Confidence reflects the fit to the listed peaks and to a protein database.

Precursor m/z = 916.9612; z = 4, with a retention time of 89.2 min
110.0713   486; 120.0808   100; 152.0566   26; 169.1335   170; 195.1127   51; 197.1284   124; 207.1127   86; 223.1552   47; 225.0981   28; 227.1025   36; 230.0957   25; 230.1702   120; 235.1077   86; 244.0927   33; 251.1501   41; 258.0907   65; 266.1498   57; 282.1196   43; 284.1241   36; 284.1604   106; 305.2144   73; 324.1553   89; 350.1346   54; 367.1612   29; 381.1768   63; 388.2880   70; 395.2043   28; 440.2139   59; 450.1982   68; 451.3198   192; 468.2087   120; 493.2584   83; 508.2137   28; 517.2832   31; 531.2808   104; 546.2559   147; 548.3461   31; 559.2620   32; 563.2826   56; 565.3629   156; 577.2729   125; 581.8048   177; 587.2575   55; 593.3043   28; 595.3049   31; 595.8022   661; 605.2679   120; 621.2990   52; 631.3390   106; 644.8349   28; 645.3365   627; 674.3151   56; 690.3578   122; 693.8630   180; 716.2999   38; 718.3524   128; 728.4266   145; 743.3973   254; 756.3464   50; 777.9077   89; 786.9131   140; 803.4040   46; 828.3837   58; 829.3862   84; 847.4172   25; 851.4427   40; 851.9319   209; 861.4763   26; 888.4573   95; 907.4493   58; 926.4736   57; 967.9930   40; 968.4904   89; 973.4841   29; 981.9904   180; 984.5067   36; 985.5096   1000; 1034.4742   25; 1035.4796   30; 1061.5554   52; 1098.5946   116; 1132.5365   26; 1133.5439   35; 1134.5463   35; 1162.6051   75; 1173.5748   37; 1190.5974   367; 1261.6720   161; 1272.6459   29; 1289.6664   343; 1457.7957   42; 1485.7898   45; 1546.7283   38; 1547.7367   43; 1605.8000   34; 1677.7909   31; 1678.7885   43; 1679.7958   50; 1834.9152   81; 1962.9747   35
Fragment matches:
y1: 451.3198
y2: 565.3629
y3: 728.4266
y4: 888.4573
y5: 985.5096
y5++: 493.2584
y6: 1098.5946
y9++: 690.3578
y11: 1605.8000
y11++: 803.4040
y12++: 851.9319
b2: 548.3461
b5: 861.4763
b7: 1061.5554
b7++: 531.2808
b8: 1190.5974
b8++: 595.8022
b9: 1289.6664
b9++: 645.3365
b10++: 693.8630
b11: 1485.7898
b11++: 743.3973
b12++: 786.9131
b14: 1834.9152
b15: 1962.9747
b15++: 981.9904
y5-NH3: 968.4904
y13-NH3++: 907.4493
b8-NH3: 1173.5748
b9-NH3: 1272.6459
b12-H2O++: 777.9077
b13-H2O++: 851.4427
a8: 1162.6051
a9: 1261.6720
a11: 1457.7957
VP-CO internal: 169.1335
PP internal: 195.1127
VP internal: 197.1284
SF-CO internal: 207.1127
HL-CO internal: 223.1552
SH internal: 225.0981
PE internal: 227.1025
PC[+57.0215]-CO internal: 230.0957
SF internal: 235.1077
DQ internal: 244.0927
HL internal: 251.1501
PC[+57.0215] internal: 258.0907
PVS-H2O internal: 266.1498
GSH internal: 282.1196
PEG internal: 284.1241
PVS internal: 284.1604
PPE internal: 324.1553
SFD internal: 350.1346
PPEG internal: 381.1768
GSHL internal: 395.2043
PPEGS internal: 468.2087
PEGSH internal: 508.2137
PVSFD internal: 546.2559
PPEGSH internal: 605.2679
PEGSHL internal: 621.2990
PVSFDQ internal: 674.3151
immonium H: 110.0713
immonium F: 120.0808
cleaved tag: 305.2144
Match: [+304.2071]-SRPSEAEEVPVSFDQPPEGSHLPC[+57.0215]YNK[+304.2071], firm
PTMs: a TMTpro tag on the N-terminus, carbamidomethylation on C24 and a TMTpro tag on K27
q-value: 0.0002
Protein's organism: Homo sapiens
Residues the ladder does not order: S1-R2, P3-E5, A6-E7, F13-D14, P17-E18, G19-H21

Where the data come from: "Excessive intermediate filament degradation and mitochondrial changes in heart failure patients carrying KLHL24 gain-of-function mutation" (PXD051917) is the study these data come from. The sample derives from Homo sapiens. The study asks how a gain-of-function mutation in the ubiquitin ligase adaptor KLHL24 causes heart failure. It compares patient-derived induced pluripotent stem cell cardiomyocytes carrying the mutation with gene-repaired isogenic controls by TMT proteomics, and patient left ventricle tissue with control tissue by label-free proteomics. The proteins were cleaved with trypsin. Run on Orbitrap Exploris 480, fragmented with HCD.